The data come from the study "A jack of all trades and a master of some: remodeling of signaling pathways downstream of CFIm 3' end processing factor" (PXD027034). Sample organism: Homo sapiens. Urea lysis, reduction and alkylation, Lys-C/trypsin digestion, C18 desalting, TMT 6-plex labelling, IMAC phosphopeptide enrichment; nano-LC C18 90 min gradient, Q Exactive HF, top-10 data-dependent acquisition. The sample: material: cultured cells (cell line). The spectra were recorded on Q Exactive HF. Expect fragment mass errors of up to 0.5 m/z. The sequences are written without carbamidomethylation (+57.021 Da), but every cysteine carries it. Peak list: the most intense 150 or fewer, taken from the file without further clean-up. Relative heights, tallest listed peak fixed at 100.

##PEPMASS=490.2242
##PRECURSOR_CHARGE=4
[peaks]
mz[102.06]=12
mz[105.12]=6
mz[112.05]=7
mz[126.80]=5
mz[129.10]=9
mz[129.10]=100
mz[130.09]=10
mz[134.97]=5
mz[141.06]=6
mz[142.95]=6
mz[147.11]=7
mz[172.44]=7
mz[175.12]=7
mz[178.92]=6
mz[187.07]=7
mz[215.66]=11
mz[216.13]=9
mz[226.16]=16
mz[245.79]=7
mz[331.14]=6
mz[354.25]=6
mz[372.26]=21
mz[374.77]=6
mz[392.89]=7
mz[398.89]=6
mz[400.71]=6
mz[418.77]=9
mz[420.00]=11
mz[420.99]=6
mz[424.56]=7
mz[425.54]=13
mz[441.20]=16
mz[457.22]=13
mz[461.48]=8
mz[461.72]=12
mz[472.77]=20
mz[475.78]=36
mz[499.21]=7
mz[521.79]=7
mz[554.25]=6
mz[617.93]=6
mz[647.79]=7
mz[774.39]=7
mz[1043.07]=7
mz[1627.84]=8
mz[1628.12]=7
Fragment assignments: 129.10 (a1) | 175.12 (y1) | 372.26 (b6-18^2) | 392.89 (y7-98^2) | 461.48 (y12^3) | 499.21 (y8^2) | 774.39 (y14-98^2)
Best candidate: RRPS[Phospho]ALEADS[Phospho]PM[Oxidation]APKR
Confidence: 60%
Other possibilities: SVGSKNNRS[Phospho]CQPSTVEK (5%)
Another sequence also explains some of the peaks.